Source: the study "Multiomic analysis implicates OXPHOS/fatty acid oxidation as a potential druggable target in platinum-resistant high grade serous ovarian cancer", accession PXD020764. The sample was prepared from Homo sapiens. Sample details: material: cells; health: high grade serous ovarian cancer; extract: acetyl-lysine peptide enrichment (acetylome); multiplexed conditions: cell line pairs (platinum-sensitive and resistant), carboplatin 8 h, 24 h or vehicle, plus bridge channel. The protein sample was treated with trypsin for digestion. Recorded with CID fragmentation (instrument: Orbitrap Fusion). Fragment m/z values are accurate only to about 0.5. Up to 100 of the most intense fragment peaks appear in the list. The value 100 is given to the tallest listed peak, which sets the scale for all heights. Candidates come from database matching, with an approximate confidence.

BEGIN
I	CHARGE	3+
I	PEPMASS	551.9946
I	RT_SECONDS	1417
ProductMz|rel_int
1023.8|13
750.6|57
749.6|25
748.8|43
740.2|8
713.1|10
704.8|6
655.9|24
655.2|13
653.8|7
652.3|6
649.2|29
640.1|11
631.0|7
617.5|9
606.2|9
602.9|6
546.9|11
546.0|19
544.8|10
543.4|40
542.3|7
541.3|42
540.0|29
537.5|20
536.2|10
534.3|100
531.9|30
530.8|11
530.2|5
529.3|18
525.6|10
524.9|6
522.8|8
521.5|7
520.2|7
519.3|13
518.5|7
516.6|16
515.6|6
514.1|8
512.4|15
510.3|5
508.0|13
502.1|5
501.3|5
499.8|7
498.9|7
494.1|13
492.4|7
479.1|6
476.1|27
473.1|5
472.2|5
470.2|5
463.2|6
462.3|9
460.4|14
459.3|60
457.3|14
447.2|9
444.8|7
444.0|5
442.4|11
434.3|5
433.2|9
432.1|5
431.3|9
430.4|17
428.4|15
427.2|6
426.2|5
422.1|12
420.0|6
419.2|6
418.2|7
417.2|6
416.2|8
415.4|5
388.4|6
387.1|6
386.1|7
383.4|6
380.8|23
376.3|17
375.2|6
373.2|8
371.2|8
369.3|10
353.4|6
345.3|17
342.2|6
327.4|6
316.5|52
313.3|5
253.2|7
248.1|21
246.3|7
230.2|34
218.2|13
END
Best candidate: (tmt)-DK(ac)HIEEVRK(tmt) (0.95)
PTMs: a TMT 6/10/11-plex tag on the N-terminus, acetylation on K2 and a TMT 6/10/11-plex tag on K9 | Elemental formula: C67[13C]8H126N18[15N]2O21 | Mass error: +0.3 ppm | Explained intensity: 12% | Cleavages seen: 5 of 8 | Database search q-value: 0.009 | Source protein: Stathmin (STMN1, P16949) | Neutral mass: 1652.962 Da | Order not fixed by the main ion series: K2-H3, V7-R8
Fragment matches: 316.5: y3^2+, 345.3: b1, 376.3: y1, 380.8: y4^2+ or y7^3+, 383.4: b4^2+, 512.4: b6^2+, 640.1: b8^2+, 652.3: b3, 655.9: y8^2+